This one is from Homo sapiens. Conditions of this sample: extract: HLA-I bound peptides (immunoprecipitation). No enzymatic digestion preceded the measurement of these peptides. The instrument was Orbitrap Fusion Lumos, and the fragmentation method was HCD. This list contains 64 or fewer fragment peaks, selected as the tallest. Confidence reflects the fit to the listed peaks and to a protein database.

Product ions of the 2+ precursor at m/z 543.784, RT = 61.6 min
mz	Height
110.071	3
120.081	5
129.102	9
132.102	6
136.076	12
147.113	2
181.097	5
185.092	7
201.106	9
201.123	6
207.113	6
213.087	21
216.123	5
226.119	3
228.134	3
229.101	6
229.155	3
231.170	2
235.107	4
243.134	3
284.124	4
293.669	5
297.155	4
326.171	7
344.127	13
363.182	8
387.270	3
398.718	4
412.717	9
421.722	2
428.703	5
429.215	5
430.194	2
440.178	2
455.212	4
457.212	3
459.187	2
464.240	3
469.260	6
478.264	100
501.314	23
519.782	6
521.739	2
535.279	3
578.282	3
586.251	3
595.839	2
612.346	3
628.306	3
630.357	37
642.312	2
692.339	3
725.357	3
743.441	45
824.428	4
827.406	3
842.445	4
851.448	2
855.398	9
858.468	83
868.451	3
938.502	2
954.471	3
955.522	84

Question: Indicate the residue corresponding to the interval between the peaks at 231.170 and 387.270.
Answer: The gap equals 156.100 and corresponds to arginine (R), which has a residue mass of 156.101.

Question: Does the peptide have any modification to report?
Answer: No reportable modification.

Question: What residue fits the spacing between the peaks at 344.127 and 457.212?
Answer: The interval measures 113.085 and matches leucine or isoleucine (L/I), residue mass 113.084.

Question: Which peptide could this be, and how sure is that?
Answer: MPDLENRVL
Conf.: 99%
Next best: none found

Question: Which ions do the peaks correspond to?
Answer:
ion	m/z
y1	132.10
internal-PD-CO	185.09
a2	201.11
internal-PD	213.09
b2	229.10
y2	231.17
internal-LE	243.13
internal-PDL	326.17
b3	344.13
y3	387.27
b7 2+	428.70
a4	429.22
internal-PDLE	455.21
b4	457.21
y8-H2O 2+	469.26
y8 2+	478.26
y4	501.31
b5	586.25
y5-H2O	612.35
y5	630.36
internal-PDLENR	725.36
y6	743.44
y7	858.47
y8-NH3	938.50
y8	955.52